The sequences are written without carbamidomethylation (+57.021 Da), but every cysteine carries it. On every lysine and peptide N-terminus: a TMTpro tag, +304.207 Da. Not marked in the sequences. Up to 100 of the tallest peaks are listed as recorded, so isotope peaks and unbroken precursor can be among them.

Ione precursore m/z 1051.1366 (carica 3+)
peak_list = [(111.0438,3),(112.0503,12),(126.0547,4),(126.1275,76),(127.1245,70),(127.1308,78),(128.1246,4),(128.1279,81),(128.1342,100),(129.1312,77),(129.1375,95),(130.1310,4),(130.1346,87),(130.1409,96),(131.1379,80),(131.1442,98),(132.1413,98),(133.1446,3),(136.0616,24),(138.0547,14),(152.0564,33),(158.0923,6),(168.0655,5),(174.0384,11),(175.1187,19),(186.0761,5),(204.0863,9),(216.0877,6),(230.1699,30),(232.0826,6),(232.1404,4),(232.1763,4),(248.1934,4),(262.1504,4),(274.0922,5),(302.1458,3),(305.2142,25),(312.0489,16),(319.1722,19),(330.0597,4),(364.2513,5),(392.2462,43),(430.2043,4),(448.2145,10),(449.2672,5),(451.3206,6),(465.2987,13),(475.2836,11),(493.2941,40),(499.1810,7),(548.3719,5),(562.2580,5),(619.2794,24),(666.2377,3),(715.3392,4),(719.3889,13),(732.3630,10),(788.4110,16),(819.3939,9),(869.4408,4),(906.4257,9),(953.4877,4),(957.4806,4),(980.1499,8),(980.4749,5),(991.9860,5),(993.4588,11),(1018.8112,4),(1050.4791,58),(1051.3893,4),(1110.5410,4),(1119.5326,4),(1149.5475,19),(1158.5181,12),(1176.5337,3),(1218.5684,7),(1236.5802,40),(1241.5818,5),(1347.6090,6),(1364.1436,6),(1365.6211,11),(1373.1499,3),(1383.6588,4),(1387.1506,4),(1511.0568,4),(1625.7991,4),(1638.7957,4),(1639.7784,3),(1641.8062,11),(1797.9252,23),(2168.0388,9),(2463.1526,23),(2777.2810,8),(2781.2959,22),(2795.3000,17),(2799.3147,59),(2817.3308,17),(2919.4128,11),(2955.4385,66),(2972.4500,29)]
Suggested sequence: STPES(ph)GES(ph)DKESVGSSSLGNEGSR (85%) or STPES(ph)GESDKES(ph)VGSSSLGNEGSR (5%) or STPESGES(ph)DKES(ph)VGSSSLGNEGSR (5%)
Too few site-determining ions to place the modification firmly.
Modified residues: phosphorylation on S5 and phosphorylation on S8 | Chemical formula: C108[13C]14H203N31[15N]4O57P2 | Calculated monoisotopic mass: 3150.3888 Da | Precursor error: -0.3 ppm | Intensity explained: 70% | Backbone bonds with an ion: 17 of 23 | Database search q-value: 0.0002 | Precursor neutral mass: 3150.388 Da | Stretches of unproven order: P3-E4, S5-D9, V13-G14
Explained peaks, assuming the first:
mz,ion
175.1187,y1
262.1504,y2
319.1722,y3
448.2145,y4
562.2580,y5
619.2794,y6
732.3630,y7
819.3939,y8
906.4257,y9
993.4588,y10
1149.5475,y12
1236.5802,y13
1365.6211,y14
1797.9252,y15
392.2462,b1
493.2941,b2
719.3889,b4
158.0923,y1-NH3
302.1458,y3-NH3
430.2043,y4-H2O
715.3392,y7-NH3
1218.5684,y13-H2O
1347.6090,y14-H2O
2168.0388,y19-H3PO4
475.2836,b2-H2O
788.4110,b5-H3PO4
364.2513,a1
465.2987,a2
305.2142,cleaved tag
126.1275,reporter
127.1245,reporter
127.1308,reporter
128.1246,reporter
128.1279,reporter
128.1342,reporter
129.1312,reporter
129.1375,reporter
130.1310,reporter
130.1346,reporter
130.1409,reporter
131.1379,reporter
131.1442,reporter
132.1413,reporter
133.1446,reporter

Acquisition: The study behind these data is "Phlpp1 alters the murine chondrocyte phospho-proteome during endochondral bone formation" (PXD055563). Organism of origin: Mus musculus. Experimental condition: material: chondrocytes; extract: phosphopeptide enriched (Fe-NTA); fraction: 06. The protein sample was treated with trypsin for digestion. The data come from Orbitrap Fusion Lumos.